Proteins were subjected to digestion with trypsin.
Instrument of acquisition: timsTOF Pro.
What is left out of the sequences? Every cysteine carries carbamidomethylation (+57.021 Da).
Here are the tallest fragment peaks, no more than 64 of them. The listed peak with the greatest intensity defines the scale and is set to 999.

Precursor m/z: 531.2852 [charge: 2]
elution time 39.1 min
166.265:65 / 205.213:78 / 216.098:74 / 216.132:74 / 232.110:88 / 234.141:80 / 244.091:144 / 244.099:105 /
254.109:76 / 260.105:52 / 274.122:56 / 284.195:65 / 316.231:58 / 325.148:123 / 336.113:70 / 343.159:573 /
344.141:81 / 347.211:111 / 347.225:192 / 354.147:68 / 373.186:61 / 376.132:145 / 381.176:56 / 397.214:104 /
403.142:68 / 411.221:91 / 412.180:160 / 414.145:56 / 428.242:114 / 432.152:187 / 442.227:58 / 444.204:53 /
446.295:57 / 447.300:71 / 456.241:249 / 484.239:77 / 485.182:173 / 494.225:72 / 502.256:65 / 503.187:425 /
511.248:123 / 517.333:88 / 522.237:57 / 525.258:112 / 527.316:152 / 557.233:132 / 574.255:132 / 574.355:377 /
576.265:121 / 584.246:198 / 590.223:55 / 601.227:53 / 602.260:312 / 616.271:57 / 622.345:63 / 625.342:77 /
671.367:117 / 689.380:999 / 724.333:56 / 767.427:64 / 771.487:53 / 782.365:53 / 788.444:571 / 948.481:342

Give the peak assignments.
234.141 (y2 +SK); 347.225 (y3 +L); 446.295 (y4 +V); 517.333 (y5 +A); 574.355 (y6 +G); 689.380 (y7 +D); 788.444 (y8 +V); 948.481 (y9 +C); 274.122 (b2 +IC); 373.186 (b3 +V); 616.271 (b6 +DGA); 216.132 (y2-H2O); 671.367 (y7-H2O); 244.091 (internal DGA); 284.195 (internal AVL); 343.159 (internal VDGA); 432.152 (internal CVDG)

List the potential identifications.
ICVDGAVLSK
ID confidence: 0.99
Alternatives: n/a